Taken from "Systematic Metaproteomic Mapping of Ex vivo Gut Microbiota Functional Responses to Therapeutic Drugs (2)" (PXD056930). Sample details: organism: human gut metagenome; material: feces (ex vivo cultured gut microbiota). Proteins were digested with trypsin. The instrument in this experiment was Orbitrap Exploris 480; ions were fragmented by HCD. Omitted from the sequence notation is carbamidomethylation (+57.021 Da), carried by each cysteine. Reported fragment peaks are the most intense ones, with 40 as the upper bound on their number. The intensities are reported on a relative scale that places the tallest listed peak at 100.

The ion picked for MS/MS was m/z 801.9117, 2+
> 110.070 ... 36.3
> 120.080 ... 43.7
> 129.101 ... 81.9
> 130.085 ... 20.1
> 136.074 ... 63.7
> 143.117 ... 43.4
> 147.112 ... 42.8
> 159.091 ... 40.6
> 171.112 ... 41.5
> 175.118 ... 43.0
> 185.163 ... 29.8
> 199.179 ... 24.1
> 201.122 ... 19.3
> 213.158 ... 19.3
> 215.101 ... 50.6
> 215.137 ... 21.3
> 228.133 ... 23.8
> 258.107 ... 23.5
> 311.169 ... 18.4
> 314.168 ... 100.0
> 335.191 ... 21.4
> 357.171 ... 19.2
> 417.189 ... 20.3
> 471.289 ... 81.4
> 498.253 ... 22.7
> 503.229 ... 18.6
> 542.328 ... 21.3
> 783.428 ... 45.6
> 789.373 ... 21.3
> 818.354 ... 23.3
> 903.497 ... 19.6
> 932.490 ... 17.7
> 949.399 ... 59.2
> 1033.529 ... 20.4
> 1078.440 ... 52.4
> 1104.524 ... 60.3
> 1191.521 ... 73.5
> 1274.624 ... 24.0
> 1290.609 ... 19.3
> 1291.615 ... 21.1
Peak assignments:
- 147.11: y_1 +K
- 471.29: y_4 +PNL
- 542.33: y_5 +A
- 1104.52: y_11
- 1274.62: y_13 +GL
- 171.11: b_2 +GL
- 228.13: b_3 +G
- 129.10: y_1-H2O
- 130.09: y_1-NH3
- 311.17: b_4-H2O
- 143.12: a_2
- 120.08: immonium F
First choice: GLGTGLGDEGGFAPNLK (confidence 0.99)
Modifications: none
Precursor error: +2.4 ppm
Explained intensity: 35%
Bond coverage: 7 of 16
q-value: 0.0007
Measured neutral mass: 1601.809 Da
Residues the ladder does not order: G1-L2, G5-L6, G7-F12, P14-L16
Further peaks fit a co-eluting peptide: VDVVLECSGFYTSK/2 at m/z 802.38, with b_2 215.10, b_3 314.17, y_3 335.19, y_4 498.25, y_7 789.37, y_8 949.40, y_9 1078.44, y_10 1191.52